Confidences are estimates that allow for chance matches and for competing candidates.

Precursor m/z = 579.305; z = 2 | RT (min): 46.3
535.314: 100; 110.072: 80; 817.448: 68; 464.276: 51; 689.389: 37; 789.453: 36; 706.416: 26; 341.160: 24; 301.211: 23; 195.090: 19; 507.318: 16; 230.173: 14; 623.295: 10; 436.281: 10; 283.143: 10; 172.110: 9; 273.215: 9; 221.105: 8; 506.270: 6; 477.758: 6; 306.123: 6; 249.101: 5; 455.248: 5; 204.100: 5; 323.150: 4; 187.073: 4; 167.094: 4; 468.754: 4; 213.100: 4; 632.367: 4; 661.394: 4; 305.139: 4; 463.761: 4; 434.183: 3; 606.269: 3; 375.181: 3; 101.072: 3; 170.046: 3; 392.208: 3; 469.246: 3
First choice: [+229.1629]-AYAPGQHGQ
Probability correct: 99%
Elemental formula: C48[13C]4H77N14[15N]O15
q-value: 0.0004
From protein: Small ribosomal subunit protein uS4 (rpsD, B8G1Z3)
Position in protein: 37-45
Species: Desulfitobacterium hafniense
Neutral mass: 1156.595 Da
Peptide ends: one end was not made by the enzyme
Order not shown by the fragments: none
Fragment annotation: 101.072 immonium Q; 110.072 immonium H; 167.094 int(HG-CO); 187.073 y2-NH3+; 195.090 int(HG); 204.100 y2+; 230.173 intact tag; 273.215 a1+; 283.143 int(PGQ); 301.211 b1+; 323.150 y3-H2O+; 341.160 y3+; 436.281 a2+; 464.276 b2+; 468.754 b7-H2O++; 469.246 b7-NH3++; 477.758 b7++; 506.270 b8++; 507.318 a3+; 535.314 b3+; 606.269 y6-NH3+; 623.295 y6+; 632.367 b4+; 661.394 a5+; 689.389 b5+; 789.453 a6+; 817.448 b6+

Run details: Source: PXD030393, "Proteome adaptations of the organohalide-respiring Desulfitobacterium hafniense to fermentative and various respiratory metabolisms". The sample was obtained from Desulfitobacterium hafniense DCB-2. The sample: strain: DCB-2; material: cells; extract: OFF-Gel peptide fraction; fraction: 09. Enzyme used for proteolysis: trypsin. Spectra were acquired by HCD fragmentation; the instrument was Orbitrap Fusion Lumos.